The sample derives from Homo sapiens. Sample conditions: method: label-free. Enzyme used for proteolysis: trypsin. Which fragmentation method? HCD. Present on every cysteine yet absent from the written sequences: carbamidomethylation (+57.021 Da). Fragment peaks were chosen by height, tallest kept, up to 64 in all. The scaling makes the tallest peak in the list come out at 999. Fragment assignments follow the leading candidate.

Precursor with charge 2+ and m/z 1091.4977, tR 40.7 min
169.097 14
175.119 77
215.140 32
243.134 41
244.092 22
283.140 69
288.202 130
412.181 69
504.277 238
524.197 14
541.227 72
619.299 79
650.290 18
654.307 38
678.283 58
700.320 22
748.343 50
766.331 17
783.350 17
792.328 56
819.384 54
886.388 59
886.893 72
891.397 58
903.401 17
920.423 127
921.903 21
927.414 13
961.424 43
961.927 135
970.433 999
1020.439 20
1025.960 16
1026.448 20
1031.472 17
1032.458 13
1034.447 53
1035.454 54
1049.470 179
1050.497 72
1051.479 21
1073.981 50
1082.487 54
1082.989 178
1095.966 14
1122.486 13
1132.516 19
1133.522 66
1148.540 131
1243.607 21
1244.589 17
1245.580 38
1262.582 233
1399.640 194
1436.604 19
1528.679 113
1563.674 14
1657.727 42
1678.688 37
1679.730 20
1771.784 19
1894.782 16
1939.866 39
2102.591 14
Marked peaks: 175.119 -> y1 +R, 288.202 -> y2 +I, 504.277 -> y4 +SE, 619.299 -> y5 +D, 748.343 -> y6 +E, 819.384 -> y7 +A, 1049.470 -> y9 +ET, 1148.540 -> y10 +V, 1399.640 -> y12 +HN, 700.320 -> y12(2+), 1528.679 -> y13 +E, 1657.727 -> y14 +E, 1771.784 -> y15 +N, 886.388 -> y15(2+), 921.903 -> y16(2+) +A, 1939.866 -> y17 +P, 970.433 -> y17(2+), 243.134 -> b2 +LE, 654.307 -> b6, 783.350 -> b7 +E, 1034.447 -> b9 +HN, 1133.522 -> b10 +V, 1563.674 -> b14, 1894.782 -> b17 +DSE, 1031.472 -> y9-H2O, 1032.458 -> y9-NH3, 1244.589 -> y11-H2O, 961.424 -> y17-H2O(2+), 961.927 -> y17-NH3(2+), 1025.960 -> y18-H2O(2+), 1026.448 -> y18-NH3(2+), 766.331 -> b7-NH3, 215.140 -> a2, 1082.487 -> parent-H2O(2+), 1082.989 -> parent-NH3(2+), 169.097 -> PA internal, 244.092 -> NE internal, 283.140 -> PAN internal, 412.181 -> EPAN internal, 541.227 -> PANEE internal, 678.283 -> PANEEH internal, 886.893 -> y15(2+) iso1, 1035.454 -> b9 iso1
Peptide call: LEPANEEHNVETAEDSEIR - very strong
Elemental formula: C89H140N26O38 | Calculated monoisotopic mass: 2180.9822 Da | Precursor error: -0.6 ppm | Explained intensity: 80% | Bond coverage: 14 of 18 | Source protein: Transcription termination factor 1 (TTF1, Q15361) | Protein positions: 457-475 | Measured neutral mass: 2180.981 Da